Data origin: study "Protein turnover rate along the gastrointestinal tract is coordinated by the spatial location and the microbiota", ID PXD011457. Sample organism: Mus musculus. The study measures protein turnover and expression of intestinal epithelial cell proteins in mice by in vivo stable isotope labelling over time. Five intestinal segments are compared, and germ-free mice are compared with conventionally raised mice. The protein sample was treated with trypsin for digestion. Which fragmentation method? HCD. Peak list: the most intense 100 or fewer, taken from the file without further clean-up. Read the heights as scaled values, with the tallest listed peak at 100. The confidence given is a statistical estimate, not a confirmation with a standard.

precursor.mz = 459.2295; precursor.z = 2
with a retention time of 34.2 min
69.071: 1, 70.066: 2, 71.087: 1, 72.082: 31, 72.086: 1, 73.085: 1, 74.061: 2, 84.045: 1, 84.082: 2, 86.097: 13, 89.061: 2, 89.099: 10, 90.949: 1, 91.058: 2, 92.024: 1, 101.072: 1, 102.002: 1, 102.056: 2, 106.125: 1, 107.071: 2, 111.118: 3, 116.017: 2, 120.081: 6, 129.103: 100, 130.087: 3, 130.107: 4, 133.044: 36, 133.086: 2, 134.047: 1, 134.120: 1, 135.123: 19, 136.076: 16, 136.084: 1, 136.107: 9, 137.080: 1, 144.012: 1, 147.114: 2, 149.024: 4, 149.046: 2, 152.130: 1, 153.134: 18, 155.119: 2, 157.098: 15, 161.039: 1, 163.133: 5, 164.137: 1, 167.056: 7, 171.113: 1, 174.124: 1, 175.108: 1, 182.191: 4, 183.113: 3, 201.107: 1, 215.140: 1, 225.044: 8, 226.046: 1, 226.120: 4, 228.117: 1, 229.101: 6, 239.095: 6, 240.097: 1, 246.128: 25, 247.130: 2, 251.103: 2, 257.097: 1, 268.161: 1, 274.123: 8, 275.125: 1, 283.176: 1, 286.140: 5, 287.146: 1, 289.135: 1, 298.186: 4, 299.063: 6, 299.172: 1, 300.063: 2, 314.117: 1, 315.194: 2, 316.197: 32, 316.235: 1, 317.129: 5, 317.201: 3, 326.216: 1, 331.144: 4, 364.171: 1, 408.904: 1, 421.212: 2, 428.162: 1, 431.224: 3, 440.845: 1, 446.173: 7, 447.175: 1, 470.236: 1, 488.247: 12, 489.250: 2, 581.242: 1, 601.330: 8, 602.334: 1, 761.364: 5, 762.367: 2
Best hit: GVC(cam)LGDYK(+6)
Certainty: 99%
Not ruled out: none
Calculated mass: 916.4420 Da
Precursor error: +2.7 ppm
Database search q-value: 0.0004
Precursor neutral mass: 916.444 Da
Peak labels: a2 = 129.103, imm C(cam) = 133.044, y2 = 316.197, imm V = 72.082, internal C(cam)L-28 = 246.128, y1-18 = 135.123, y1 = 153.134, imm Y = 136.076, b2 = 157.098, imm L/I = 86.097, y4 = 488.247, y1-17 = 136.107, internal C(cam)L = 274.123, y5 = 601.330, internal C(cam)LGD = 446.173, internal LGD = 286.140, y6 = 761.364, b3 = 317.129, a2 isotope = 130.107, y2-18 = 298.186, internal C(cam)LG = 331.144, y2 isotope = 317.201, y3 = 431.224, internal C(cam)L-28 isotope = 247.130, y4 isotope = 489.250, y6 isotope = 762.367, y5 isotope = 602.334, imm Y isotope = 137.080, y4-18 = 470.236, y2-17 = 299.172, internal C(cam)LGD isotope = 447.175, imm C(cam) isotope = 134.047, internal C(cam)L isotope = 275.125, internal LG = 171.113, imm V isotope = 73.085, a3 = 289.135, internal LGD isotope = 287.146